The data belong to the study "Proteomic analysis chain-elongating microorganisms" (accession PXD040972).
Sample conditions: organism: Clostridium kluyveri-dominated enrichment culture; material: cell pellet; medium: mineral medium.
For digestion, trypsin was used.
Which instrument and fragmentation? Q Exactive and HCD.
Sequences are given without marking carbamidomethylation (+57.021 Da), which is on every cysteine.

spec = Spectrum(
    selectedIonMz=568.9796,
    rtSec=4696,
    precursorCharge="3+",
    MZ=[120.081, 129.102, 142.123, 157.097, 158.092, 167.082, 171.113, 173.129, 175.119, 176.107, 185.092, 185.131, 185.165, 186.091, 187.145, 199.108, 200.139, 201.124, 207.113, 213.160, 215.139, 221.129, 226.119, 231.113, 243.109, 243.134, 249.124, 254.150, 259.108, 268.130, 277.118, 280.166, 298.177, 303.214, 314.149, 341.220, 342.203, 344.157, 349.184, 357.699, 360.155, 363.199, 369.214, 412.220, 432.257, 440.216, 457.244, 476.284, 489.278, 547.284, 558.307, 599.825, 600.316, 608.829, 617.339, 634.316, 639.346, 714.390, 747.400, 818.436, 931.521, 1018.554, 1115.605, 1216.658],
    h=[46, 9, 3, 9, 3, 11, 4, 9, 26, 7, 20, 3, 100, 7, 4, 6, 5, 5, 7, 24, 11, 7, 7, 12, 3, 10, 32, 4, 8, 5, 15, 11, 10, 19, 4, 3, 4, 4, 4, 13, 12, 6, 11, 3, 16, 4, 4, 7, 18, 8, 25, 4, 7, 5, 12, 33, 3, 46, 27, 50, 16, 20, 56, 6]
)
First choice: VIEFTPSIALSDEKR
Probability correct: 99%
Alternatives: none found
PTMs: none; Share of listed intensity explained: 77%; Cleavages seen: 13 of 14; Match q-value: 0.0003; Precursor neutral mass: 1703.917 Da; Residues whose order the peaks leave open: V1-I2
Assigned peaks:
- 185.165: a2
- 1115.605: y10
- 818.436: y7
- 120.081: imm F
- 634.316: y5
- 249.124: int(FT)
- 747.400: y6
- 175.119: y1
- 558.307: y10++
- 213.160: b2
- 185.092: int(PS)
- 1018.554: y9
- 303.214: y2
- 931.521: y8
- 432.257: y3
- 277.118: int(EF)
- 231.113: int(FT-H2O)
- 369.214: int(PSIA)
- 167.082: int(PS-H2O)
- 215.139: int(IE-CO)
- 280.166: int(PSI-H2O)
- 243.134: int(IE)
- 298.177: int(PSI)
- 157.097: int(PS-CO)
- 173.129: int(SI-CO)
- 259.108: int(EF-H2O)
- 547.284: y4
- 600.316: y11-NH3++
- 221.129: int(FT-CO)
- 1216.658: y11
- 199.108: int(TP)
- 608.829: y11++
- 201.124: int(SI)
- 342.203: b3
- 171.113: int(TP-CO)
- 599.825: y11-H2O++
- 158.092: y1-NH3
- 185.131: int(IA)